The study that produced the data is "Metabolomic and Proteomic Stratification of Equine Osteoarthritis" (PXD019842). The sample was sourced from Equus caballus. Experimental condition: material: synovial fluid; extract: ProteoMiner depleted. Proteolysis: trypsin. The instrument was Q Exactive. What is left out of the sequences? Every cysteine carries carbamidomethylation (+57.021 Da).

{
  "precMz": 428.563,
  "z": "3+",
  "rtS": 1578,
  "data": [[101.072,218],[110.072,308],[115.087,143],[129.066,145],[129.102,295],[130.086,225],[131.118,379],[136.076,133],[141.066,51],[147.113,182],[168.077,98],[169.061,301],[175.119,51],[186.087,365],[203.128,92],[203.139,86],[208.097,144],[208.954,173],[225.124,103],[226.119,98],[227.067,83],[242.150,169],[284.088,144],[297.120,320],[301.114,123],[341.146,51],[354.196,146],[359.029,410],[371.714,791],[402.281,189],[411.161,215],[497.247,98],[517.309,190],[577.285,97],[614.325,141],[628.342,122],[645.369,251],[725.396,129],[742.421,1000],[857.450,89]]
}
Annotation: Q immonium 101.072; y1-18 129.102; y1-17 130.086; y1 147.113; int(QG) 186.087; b2-17 225.124; int(PQ) 226.119; b2 242.150; int(GQD) 301.114; int(QDP) 341.146; y6^2 371.714; y3 402.281; int(PQDR) 497.247; y4 517.309; y10-17^2 577.285; y5-17 628.342; y5 645.369; y6-17 725.396; y6 742.421; y7 857.450
Candidate: IQGQDPQDRVK
Estimated confidence: very strong, 99%
Modifications: none
Theoretical neutral mass: 1282.6630 Da
Share of listed intensity explained: 57%
Protein: C-type mannose receptor 2 (MRC2, F6SEM5)
Position in protein: 955-965
Species: Equus caballus
Observed mass: 1282.667 Da